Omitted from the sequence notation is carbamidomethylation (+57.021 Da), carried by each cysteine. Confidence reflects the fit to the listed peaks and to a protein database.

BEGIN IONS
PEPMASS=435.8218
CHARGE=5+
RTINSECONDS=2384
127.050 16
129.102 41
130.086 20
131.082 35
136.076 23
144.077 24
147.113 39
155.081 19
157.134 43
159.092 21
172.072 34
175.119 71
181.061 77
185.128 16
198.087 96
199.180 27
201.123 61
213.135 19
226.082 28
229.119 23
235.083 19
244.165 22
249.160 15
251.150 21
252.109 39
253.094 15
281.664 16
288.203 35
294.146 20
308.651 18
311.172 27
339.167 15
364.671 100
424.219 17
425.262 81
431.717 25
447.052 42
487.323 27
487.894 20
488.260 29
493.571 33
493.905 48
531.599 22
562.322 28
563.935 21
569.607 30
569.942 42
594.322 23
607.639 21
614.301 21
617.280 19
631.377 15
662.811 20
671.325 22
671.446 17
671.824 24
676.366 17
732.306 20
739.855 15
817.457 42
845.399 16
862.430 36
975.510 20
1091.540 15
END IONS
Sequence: (carb)-QALIDLHNHDLGENHHLR (99%)
Modifications: carbamylation on the N-terminus; Molecular formula: C92H143N33O29; Calculated monoisotopic mass: 2174.0729 Da; Precursor mass error: -0.2 ppm; Intensity explained: 39%; Protein: Polypyrimidine tract-binding protein 1 (PTBP1, P26599); Neutral mass: 2174.073 Da
Peak labels: a_1 at 144.077, b_1 at 172.072, y_1 at 175.119, y_3^2 at 213.135, b_2-17 at 226.082, y_4^2 at 281.664, y_2 at 288.203, b_3-17 at 339.167, y_3 at 425.262, y_7^2 at 431.717, y_8^2 at 488.260, y_12^3 at 493.571, y_12^3 M+1 at 493.905, y_4 at 562.322, y_14^3 at 569.607, y_14^3 M+1 at 569.942, y_10^2 at 614.301, y_11-17^2 at 662.811, y_11^2 at 671.325, y_11^2 M+1 at 671.824, y_5 at 676.366, y_12^2 at 739.855, y_7-17 at 845.399, y_7 at 862.430, y_8 at 975.510

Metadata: Material from Homo sapiens was analysed. The sample: clinical group: histologically normal; time: adult; material: CD4+ T cells; extract: basic reversed-phase peptide fractionation; method: basic reversed-phase fractionation, LTQ Orbitrap Elite; fraction: 06. Fragmentation used: HCD.